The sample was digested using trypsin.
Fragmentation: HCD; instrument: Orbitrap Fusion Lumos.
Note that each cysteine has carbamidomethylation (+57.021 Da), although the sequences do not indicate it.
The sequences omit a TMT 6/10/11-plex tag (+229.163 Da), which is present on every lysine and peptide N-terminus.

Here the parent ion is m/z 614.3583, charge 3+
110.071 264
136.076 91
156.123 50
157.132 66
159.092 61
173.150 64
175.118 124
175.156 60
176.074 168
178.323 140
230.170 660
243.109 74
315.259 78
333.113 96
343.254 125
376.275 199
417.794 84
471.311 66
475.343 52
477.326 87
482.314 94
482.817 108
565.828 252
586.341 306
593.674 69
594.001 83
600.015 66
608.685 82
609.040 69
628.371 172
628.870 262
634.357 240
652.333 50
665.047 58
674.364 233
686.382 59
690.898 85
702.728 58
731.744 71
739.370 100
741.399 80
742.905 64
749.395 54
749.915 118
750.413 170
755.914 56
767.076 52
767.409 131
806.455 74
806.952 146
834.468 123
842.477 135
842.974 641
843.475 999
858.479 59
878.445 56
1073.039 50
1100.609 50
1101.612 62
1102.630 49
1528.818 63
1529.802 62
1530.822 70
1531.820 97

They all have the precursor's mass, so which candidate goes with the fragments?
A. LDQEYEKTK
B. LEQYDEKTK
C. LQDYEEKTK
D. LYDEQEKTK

Answer: C
For the b and y ions, the match counts are 9 for A, 7 for B, 11 for C and 7 for D.

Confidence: 99%
Ions assigned:
mz,ion
376.275,y1+
477.326,y2+
417.794,y3++
482.314,y4++
628.371,y6++
749.915,y8++
343.254,b1+
471.311,b2+
586.341,b3+
749.395,b4+
878.445,b5+
741.399,y8-NH3++
674.364,b7-NH3++
315.259,a1+
608.685,p-NH3+++
136.076,Imm-Y
230.170,whole tag
482.817,y4++ isotope
628.870,y6++ isotope
750.413,y8++ isotope